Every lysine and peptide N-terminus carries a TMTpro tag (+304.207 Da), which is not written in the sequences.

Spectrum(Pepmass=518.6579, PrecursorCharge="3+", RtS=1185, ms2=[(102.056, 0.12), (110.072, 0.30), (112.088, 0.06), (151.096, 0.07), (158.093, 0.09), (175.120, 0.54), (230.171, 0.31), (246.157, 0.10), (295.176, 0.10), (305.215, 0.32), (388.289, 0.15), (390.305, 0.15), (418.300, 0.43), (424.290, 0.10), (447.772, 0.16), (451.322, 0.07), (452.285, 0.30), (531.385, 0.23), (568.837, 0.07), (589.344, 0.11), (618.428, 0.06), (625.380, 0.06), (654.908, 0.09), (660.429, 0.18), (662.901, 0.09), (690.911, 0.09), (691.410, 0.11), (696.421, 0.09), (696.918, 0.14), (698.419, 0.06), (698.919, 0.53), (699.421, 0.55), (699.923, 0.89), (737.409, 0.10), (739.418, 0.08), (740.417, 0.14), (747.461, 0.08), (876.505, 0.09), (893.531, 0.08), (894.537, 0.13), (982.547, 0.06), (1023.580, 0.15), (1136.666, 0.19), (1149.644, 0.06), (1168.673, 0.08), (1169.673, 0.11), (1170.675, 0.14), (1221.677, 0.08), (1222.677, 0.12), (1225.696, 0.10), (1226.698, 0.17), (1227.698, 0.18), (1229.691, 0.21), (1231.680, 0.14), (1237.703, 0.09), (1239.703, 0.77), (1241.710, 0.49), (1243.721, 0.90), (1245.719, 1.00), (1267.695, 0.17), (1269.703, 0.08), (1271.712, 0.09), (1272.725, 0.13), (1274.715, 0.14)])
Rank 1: LLESEKAR
Assignment confidence: 0.99
Next best: none close
Mods: only the fixed ones
Precursor error: +5.5 ppm
Share of listed intensity explained: 24%
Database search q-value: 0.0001
Protein's organism: Mus musculus
Neutral mass: 1552.952 Da
Order taken from the database: none
Ions assigned:
mz,ion
175.120,y1
246.157,y2
894.537,y5
447.772,y5(2+)
1023.580,y6
1136.666,y7
568.837,y7(2+)
418.300,b1
531.385,b2
660.429,b3
747.461,b4
876.505,b5
654.908,b6(2+)
158.093,y1-NH3
390.305,a1
102.056,immonium E
112.088,immonium R-NH3
305.215,tag ion

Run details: Species of origin: Mus musculus. Sample details: run type: fraction series; material: liver; fraction: 48. Proteins were proteolysed with trypsin. MS2 spectra: HCD, acquired on Orbitrap Exploris 480.